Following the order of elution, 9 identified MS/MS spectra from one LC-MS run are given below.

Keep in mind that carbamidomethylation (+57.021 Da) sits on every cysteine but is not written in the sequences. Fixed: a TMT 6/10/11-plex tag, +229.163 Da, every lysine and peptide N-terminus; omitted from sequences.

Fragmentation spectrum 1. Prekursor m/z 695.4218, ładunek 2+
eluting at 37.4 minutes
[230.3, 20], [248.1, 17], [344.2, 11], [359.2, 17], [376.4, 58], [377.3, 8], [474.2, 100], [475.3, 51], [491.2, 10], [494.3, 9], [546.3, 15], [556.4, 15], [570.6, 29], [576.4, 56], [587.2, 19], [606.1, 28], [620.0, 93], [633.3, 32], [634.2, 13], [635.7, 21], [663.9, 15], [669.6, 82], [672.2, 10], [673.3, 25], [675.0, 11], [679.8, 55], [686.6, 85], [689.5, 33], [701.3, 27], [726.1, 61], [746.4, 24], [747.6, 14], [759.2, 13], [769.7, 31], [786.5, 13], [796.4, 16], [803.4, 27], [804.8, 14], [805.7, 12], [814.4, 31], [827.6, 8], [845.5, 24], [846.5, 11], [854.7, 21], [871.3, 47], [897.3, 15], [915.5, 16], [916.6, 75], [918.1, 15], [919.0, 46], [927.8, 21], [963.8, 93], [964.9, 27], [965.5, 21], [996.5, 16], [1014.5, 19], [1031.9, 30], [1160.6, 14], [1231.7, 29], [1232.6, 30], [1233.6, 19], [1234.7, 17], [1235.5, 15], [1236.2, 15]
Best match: EDLNITVK
Match confidence: secure
Annotation: 359.2 = b1, 376.4 = y1, 377.3 = y1+i, 474.2 = b2, 576.4 = y3, 587.2 = b3, 673.3 = a4, 686.6 = prec-18^2, 689.5 = y4, 701.3 = b4, 786.5 = y5-17, 796.4 = b5-18, 803.4 = y5, 814.4 = b5, 915.5 = b6, 916.6 = y6, 996.5 = b7-18, 1014.5 = b7

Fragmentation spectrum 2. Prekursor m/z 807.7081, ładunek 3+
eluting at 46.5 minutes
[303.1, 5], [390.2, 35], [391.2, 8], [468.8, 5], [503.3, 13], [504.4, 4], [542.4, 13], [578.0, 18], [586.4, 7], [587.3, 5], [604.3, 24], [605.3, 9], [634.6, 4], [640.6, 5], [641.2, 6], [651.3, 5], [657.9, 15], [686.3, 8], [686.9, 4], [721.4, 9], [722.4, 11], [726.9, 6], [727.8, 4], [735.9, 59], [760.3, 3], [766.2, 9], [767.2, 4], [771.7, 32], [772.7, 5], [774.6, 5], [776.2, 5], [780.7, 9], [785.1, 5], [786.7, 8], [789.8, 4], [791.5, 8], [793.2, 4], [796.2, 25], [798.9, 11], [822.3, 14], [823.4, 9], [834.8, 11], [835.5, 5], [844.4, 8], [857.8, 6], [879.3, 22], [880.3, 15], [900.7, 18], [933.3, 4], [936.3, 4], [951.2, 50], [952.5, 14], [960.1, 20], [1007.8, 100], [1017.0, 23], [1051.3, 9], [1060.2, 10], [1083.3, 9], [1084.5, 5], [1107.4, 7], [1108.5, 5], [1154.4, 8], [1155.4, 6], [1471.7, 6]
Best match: NGSYDIGM(ox)ACGVESMTLSQR
Match confidence: secure
Annotation: 303.1 = y2, 390.2 = y3, 391.2 = y3+i, 503.3 = y4, 504.4 = y4+i, 542.4 = b8^2, 586.4 = y5-18, 604.3 = y5, 605.3 = y5+i, 651.3 = b4, 657.9 = b10^2, 686.3 = b11^2, 726.9 = b12-18^2, 735.9 = b12^2, 766.2 = b5, 767.2 = b5+i, 771.7 = y14^2, 822.3 = y7, 823.4 = y7+i, 834.8 = b14-18^2, 879.3 = b6, 880.3 = b6+i, 933.3 = y8-18, 936.3 = b7, 951.2 = y8, 960.1 = b16^2, 1007.8 = b17-18^2, 1060.2 = b18^2, 1083.3 = b8, 1084.5 = b8+i, 1107.4 = y10, 1108.5 = y10+i, 1154.4 = b9, 1155.4 = b9+i

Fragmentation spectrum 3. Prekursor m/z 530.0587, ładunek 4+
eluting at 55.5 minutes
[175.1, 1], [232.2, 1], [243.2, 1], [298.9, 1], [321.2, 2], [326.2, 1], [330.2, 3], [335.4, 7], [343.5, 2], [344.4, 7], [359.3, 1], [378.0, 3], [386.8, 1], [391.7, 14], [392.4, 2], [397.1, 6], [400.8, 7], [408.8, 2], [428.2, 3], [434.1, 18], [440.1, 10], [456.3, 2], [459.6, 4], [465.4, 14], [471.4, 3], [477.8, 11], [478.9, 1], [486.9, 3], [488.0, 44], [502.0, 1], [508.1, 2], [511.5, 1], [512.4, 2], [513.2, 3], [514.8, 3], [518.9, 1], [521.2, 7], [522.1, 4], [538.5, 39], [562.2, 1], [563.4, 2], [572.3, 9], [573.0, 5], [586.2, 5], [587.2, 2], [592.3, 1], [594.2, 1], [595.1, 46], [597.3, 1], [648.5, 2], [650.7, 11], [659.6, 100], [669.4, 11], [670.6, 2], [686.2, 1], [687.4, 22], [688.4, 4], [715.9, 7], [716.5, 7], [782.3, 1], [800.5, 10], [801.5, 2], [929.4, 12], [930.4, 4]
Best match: IQDTIEITGTFKHR
Match confidence: secure
Annotation: 408.8 = y4^2, 440.1 = y9^3, 465.4 = b6^2, 477.8 = y10^3, 488.0 = y6^2, 538.5 = y7^2, 563.4 = b8-18^2, 572.3 = b8^2, 595.1 = y8^2, 659.6 = y9^2, 669.4 = y3, 670.6 = y3+i, 687.4 = b4, 688.4 = b4+i, 800.5 = b5, 801.5 = b5+i, 929.4 = b6, 930.4 = b6+i

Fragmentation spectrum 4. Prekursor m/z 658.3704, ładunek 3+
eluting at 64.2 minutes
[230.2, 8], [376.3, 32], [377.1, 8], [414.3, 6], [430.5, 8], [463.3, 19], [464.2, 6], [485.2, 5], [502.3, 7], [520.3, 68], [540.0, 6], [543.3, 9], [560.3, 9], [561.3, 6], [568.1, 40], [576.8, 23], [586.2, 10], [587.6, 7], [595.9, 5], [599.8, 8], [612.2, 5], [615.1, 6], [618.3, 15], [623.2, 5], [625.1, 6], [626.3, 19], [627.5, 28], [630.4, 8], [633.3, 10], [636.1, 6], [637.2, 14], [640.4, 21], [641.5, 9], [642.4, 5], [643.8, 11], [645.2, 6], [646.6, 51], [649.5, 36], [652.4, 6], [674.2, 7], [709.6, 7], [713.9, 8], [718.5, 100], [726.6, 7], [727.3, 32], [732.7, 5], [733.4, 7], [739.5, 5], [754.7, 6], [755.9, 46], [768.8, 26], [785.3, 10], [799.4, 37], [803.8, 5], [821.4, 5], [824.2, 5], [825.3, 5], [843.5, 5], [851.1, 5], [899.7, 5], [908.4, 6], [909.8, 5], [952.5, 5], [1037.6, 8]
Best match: SYSGSIQSLTSIGSK
Match confidence: probable
Annotation: 376.3 = y1, 377.1 = y1+i, 463.3 = y2, 464.2 = y2+i, 520.3 = y3, 568.1 = b9-18^2, 576.8 = b9^2, 618.3 = b10-18^2, 627.5 = b10^2, 633.3 = y4, 718.5 = b12-18^2, 727.3 = b12^2, 755.9 = b13^2, 799.4 = b14^2, 821.4 = y6, 952.5 = b7

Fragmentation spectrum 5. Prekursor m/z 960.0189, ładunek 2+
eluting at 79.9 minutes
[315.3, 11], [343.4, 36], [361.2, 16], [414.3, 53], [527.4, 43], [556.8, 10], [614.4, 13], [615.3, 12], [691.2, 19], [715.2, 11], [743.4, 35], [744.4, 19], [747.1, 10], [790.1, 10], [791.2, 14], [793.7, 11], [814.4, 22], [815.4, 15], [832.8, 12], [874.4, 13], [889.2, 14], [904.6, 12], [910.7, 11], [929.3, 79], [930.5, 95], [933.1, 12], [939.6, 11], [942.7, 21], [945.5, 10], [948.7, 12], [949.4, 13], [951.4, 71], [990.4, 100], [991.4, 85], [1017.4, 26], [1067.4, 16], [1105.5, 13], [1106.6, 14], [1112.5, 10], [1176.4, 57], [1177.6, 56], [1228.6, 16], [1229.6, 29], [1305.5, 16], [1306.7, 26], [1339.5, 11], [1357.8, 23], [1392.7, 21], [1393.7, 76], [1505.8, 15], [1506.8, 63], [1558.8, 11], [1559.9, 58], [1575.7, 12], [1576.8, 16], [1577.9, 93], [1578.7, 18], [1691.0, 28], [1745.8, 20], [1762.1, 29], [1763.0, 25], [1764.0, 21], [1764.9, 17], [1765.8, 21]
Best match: LALSEADSLVQSDVSR
Match confidence: secure
Annotation: 315.3 = a1, 343.4 = b1, 361.2 = y3, 414.3 = b2, 527.4 = b3, 614.4 = b4, 691.2 = y6, 743.4 = b5, 744.4 = b5+i, 790.1 = y7, 814.4 = b6, 929.3 = b7, 951.4 = prec-18^2, 990.4 = y9, 1105.5 = y10, 1176.4 = y11, 1228.6 = b10, 1305.5 = y12, 1392.7 = y13, 1505.8 = y14, 1558.8 = b13, 1576.8 = y15

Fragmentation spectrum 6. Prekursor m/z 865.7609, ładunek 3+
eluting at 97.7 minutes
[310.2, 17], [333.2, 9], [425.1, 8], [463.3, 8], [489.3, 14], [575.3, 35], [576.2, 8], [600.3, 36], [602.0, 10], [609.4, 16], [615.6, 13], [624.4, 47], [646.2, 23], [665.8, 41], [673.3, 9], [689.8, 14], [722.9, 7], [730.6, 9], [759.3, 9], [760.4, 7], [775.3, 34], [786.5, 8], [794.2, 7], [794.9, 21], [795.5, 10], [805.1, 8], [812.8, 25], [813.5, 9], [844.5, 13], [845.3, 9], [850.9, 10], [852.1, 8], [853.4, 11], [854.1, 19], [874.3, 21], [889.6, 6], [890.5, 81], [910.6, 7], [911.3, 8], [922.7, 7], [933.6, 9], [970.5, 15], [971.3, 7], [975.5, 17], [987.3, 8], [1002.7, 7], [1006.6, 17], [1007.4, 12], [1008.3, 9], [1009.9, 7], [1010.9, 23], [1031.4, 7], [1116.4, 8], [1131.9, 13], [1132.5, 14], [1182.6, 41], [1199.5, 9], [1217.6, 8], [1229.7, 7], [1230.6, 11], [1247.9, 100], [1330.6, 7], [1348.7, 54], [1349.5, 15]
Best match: AEM(ox)VVDPETMPYLDIANQTGR
Match confidence: secure
Annotation: 333.2 = y3, 575.3 = y5, 576.2 = y5+i, 624.4 = y11^2, 646.2 = y6, 665.8 = b10-18^2, 689.8 = y12^2, 759.3 = y7, 775.3 = b5, 844.5 = y15-18^2, 853.4 = y15^2, 874.3 = y8, 890.5 = b6, 911.3 = y16^2, 970.5 = y9-17 or b7-17, 975.5 = b15^2, 987.3 = b7 or y9, 1009.9 = y18^2, 1010.9 = b16^2, 1116.4 = b8, 1132.5 = b18^2 or y10-18, 1182.6 = b19^2, 1199.5 = b9-18, 1217.6 = b9, 1229.7 = y11-18, 1230.6 = y11-17, 1247.9 = y11, 1330.6 = b10-18, 1348.7 = b10, 1349.5 = b10+i

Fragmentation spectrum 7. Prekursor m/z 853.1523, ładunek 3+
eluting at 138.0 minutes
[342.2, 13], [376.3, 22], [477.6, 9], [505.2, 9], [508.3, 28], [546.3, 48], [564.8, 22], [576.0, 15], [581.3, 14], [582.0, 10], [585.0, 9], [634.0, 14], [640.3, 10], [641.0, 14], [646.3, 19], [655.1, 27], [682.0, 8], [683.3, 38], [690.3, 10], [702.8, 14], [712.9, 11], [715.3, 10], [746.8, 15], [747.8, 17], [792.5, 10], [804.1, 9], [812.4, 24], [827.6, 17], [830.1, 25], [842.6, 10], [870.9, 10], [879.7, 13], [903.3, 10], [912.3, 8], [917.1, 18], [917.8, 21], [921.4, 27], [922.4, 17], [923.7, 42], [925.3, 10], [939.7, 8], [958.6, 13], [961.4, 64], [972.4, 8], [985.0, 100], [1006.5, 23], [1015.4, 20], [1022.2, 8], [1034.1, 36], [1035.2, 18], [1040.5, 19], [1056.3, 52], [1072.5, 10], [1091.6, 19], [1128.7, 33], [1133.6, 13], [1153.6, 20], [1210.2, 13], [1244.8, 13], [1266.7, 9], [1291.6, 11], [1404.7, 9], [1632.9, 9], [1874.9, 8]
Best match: AITWEQGLYILDLEHGLK
Match confidence: secure
Annotation: 342.2 = y4^2, 376.3 = y1, 477.6 = y10^3, 546.3 = y3, 564.8 = b8^2, 634.0 = y9^2, 646.3 = b9^2, 682.0 = y15^3, 683.3 = y4, 702.8 = b10^2, 715.3 = y10^2 or y16^3, 812.4 = y5, 958.6 = b6, 1006.5 = b15^2, 1015.4 = b7, 1022.2 = y15^2, 1040.5 = y7, 1072.5 = y16^2, 1091.6 = b17^2, 1128.7 = b8 or y17^2, 1153.6 = y8, 1266.7 = y9, 1291.6 = b9, 1404.7 = b10, 1632.9 = b12, 1874.9 = b14

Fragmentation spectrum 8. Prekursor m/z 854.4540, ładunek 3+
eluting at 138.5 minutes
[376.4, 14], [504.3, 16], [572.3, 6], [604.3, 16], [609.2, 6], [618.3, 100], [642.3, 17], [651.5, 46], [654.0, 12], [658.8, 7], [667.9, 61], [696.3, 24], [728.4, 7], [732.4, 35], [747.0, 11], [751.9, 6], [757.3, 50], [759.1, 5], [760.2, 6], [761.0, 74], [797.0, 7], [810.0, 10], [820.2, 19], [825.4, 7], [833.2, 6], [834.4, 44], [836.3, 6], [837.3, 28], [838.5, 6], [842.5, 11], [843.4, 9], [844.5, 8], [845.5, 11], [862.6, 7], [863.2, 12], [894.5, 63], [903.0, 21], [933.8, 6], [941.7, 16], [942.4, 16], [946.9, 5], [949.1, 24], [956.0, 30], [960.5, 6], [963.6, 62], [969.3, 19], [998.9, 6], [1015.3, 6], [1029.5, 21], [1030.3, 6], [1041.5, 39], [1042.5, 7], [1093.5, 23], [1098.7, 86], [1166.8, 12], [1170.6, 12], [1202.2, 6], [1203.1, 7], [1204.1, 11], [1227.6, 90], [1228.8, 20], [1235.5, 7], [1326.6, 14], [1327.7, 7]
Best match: PTVDDVLEHVGEFGWFQK
Match confidence: secure
Annotation: 376.4 = y1, 504.3 = y2, 609.2 = b9-18^2, 618.3 = b9^2, 642.3 = b4, 651.5 = y3, 658.8 = b10-18^2, 667.9 = b10^2, 696.3 = b11^2, 732.4 = y10^2, 751.9 = b12-18^2, 757.3 = b5, 761.0 = b12^2, 797.0 = y11^2, 825.4 = b13-18^2, 834.4 = b13^2, 837.3 = y4, 863.2 = b14^2, 894.5 = y5, 903.0 = y13^2, 946.9 = b15-18^2, 956.0 = b15^2, 960.5 = y14^2, 969.3 = b7, 1029.5 = b16^2, 1041.5 = y6, 1042.5 = y6+i, 1093.5 = b17^2, 1098.7 = b8, 1170.6 = y7, 1227.6 = y8, 1235.5 = b9, 1326.6 = y9, 1327.7 = y9+i

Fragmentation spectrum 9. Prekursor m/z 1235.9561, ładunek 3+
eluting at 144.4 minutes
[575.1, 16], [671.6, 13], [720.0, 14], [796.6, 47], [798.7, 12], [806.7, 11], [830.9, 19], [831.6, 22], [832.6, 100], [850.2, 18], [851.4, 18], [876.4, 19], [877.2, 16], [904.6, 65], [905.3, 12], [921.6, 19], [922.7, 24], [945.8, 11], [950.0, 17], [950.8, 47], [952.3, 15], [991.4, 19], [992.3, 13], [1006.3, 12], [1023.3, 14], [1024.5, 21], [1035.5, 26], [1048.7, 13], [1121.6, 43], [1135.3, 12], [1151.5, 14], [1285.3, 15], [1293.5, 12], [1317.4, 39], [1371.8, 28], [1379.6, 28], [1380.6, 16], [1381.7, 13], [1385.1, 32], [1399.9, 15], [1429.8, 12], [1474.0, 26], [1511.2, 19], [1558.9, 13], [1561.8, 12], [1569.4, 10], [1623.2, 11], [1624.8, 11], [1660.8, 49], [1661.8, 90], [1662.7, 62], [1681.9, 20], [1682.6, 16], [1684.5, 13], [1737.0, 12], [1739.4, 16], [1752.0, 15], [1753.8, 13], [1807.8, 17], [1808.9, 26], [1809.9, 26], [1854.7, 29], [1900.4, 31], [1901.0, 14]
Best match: ATIANMCPEYGATAAFFPVDEVSIAYLLQTGR
Match confidence: probable
Annotation: 830.9 = y15^2, 831.6 = b6, 904.6 = y16^2, 921.6 = y8, 950.0 = b16^2, 991.4 = b7, 992.3 = b7+i, 1121.6 = y10 or b19^2, 1135.3 = y21^2, 1293.5 = b22^2, 1623.2 = b28^2, 1660.8 = y15, 1752.0 = b15, 1807.8 = y16

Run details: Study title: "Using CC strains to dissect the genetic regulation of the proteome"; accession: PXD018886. The sample was obtained from Mus musculus. Sample details: material: liver; strain: Collaborative Cross inbred strains (mixed); mixed: 10 Collaborative Cross mice of both sexes plus pooled reference channel. The peptides come from proteins digested with trypsin. Measured on Orbitrap Fusion Lumos (CID). Fragments were measured at unit resolution, so match them within 0.5 m/z.